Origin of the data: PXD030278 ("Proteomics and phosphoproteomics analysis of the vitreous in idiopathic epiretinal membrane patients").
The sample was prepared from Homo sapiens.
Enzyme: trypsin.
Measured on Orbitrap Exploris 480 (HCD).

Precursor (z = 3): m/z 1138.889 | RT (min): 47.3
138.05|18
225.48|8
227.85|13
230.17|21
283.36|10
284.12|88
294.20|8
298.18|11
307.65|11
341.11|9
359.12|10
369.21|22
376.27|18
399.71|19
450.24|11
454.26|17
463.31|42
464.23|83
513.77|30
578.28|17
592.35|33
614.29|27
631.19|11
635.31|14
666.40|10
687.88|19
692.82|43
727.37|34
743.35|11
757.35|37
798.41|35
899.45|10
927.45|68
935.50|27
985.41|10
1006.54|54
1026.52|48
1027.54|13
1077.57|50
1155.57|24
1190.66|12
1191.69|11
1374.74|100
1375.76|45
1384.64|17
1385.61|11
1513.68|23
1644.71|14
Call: [TMT6plex]-SHC[Carbamidomethyl]IAEVENDEMPADLPSLAAD[Dehydrated]FVESK[TMT6plex]
Chance of being right: 0.85
Lower-ranked matches: none close
Theoretical neutral mass: 3413.6525 Da; Matched intensity: 84%; Bonds covered: 19 of 26; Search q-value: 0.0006; From protein: Albumin (ALB, P02768); Residues: 311-337; Taxon: Homo sapiens; Neutral mass: 3413.645 Da; Order not fixed by the main ion series: S1-H2, P13-L16, P17-S18, D22-V24
Fragment annotation: 230.17 is tag ion | 284.12 is int(PAD) | 307.65 is b3²⁺ | 341.11 is int(END-H2O) | 359.12 is int(END) | 369.21 is int(PSLA) | 376.27 is y1 | 399.71 is b5²⁺ | 454.26 is b2 | 463.31 is y2 | 464.23 is b6²⁺ | 513.77 is b7²⁺ | 578.28 is b8²⁺ | 592.35 is y3 | 614.29 is b3 | 635.31 is b9²⁺ | 687.88 is y11²⁺ | 692.82 is b10²⁺ | 727.37 is b4 | 757.35 is b11²⁺ | 798.41 is b5 | 899.45 is a6 | 927.45 is b6 | 935.50 is y6 | 1006.54 is y7 | 1026.52 is b7 | 1077.57 is y8 | 1155.57 is b8 | 1190.66 is y9 | 1374.74 is y11 | 1384.64 is b10 | 1513.68 is b11 | 1644.71 is b12